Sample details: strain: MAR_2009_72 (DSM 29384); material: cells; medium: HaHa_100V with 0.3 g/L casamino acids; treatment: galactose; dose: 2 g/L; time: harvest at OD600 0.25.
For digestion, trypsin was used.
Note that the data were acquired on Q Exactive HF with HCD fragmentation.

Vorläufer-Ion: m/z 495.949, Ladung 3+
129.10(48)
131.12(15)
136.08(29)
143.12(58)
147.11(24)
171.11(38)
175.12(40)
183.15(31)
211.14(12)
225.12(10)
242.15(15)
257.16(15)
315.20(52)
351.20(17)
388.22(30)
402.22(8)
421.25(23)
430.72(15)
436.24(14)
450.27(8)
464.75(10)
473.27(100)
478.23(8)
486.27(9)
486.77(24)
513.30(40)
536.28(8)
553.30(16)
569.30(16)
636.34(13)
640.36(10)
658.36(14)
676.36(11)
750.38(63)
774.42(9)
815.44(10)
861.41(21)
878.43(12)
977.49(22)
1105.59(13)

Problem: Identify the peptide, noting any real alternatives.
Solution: VAPIKTEAYPTPAK
Confidence: confident, 99%
Other possibilities: none found

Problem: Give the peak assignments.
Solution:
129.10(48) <y1-H2O>
131.12(15) <?>
136.08(29) <imm Y>
143.12(58) <a2>
147.11(24) <y1>
171.11(38) <b2>
175.12(40) <?>
183.15(31) <?>
211.14(12) <?>
225.12(10) <?>
242.15(15) <?>
257.16(15) <y5²⁺>
315.20(52) <y3>
351.20(17) <?>
388.22(30) <?>
402.22(8) <?>
421.25(23) <?>
430.72(15) <?>
436.24(14) <?>
450.27(8) <?>
464.75(10) <?>
473.27(100) <?>
478.23(8) <?>
486.27(9) <?>
486.77(24) <?>
513.30(40) <y5>
536.28(8) <?>
553.30(16) <y10²⁺>
569.30(16) <?>
636.34(13) <?>
640.36(10) <PIKTEA internal>
658.36(14) <y12²⁺>
676.36(11) <y6>
750.38(63) <?>
774.42(9) <?>
815.44(10) <?>
861.41(21) <?>
878.43(12) <?>
977.49(22) <y9>
1105.59(13) <y10>

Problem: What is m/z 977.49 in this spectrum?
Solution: The ion y9 gives the peak at m/z 977.49; it corresponds to the last 9 residues (TEAYPTPAK), charge 1+.

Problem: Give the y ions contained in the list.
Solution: y1, y3, y5, y6, y9, y10 and y12.

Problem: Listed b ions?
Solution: b2.